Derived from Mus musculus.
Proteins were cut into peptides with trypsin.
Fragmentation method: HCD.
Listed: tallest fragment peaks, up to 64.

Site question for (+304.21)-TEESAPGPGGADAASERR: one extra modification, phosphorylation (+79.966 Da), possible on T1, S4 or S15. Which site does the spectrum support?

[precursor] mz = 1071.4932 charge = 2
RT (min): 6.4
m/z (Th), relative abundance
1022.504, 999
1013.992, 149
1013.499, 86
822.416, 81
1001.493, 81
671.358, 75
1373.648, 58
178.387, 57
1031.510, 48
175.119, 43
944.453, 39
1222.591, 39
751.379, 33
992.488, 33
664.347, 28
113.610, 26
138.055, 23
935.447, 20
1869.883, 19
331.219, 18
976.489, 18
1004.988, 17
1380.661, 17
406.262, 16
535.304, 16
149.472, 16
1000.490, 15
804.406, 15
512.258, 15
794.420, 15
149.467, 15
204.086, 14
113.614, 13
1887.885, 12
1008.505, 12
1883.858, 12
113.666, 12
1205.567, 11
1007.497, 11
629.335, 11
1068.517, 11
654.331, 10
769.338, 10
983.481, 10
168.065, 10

The modification is assigned to S15: (+304.21)-TEESAPGPGGADAAS(+79.97)ERR. Putting the modification on S15 matches b4 at 751.379, b5 at 822.416 and b12 at 1373.648; putting it on S4 does not. There is a fit between b4 at 751.379, b5 at 822.416 and b12 at 1373.648 and S15, and none between b4 at 751.379, b5 at 822.416 and b12 at 1373.648 and T1.

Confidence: secure, 99%
Marked peaks:
  175.12 y1 +R
  331.22 y2 +R
  769.34 y6
  406.26 b1 +(+304.21)-T
  535.30 b2 +E
  664.35 b3 +E
  751.38 b4 +S
  822.42 b5 +A
  976.49 b7 +PG
  1373.65 b12
  671.36 y6-H3PO4
  1068.52 y11-H3PO4
  1222.59 y13-H3PO4
  1380.66 y15-H3PO4
  804.41 b5-H2O
  1869.88 b17-H3PO4
  935.45 b17-H3PO4²⁺
  794.42 a5
  1022.50 p-H3PO4²⁺